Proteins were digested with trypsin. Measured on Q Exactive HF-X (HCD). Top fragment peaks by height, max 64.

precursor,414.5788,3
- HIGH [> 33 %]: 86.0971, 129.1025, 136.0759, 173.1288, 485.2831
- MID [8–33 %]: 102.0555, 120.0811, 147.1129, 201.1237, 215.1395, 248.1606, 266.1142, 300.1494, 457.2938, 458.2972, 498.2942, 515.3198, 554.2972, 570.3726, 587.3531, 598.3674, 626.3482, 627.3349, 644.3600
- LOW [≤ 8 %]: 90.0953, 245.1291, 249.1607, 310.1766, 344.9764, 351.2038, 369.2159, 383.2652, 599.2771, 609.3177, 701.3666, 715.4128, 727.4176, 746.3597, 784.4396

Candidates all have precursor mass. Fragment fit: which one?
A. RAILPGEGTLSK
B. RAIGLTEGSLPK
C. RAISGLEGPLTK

RAISGLEGPLTK, listed as C. Count of matched b and y ions: 2 for A, 1 for B and 7 for C.

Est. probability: 0.99
What each peak is:
imm. L/I: 86.0971
b5: 485.2831
int. IS-CO: 173.1288
y1-H2O: 129.1025
y6-NH3: 627.3349
imm. E: 102.0555
y1: 147.1129
y2: 248.1606
y5: 515.3198
b6: 598.3674
y6: 644.3600
int. IS: 201.1237
a6: 570.3726
int. LT: 215.1395
y6-H2O: 626.3482
y4: 458.2972
y5-NH3: 498.2942
y5-H2O^2: 249.1607
int. GPLT: 369.2159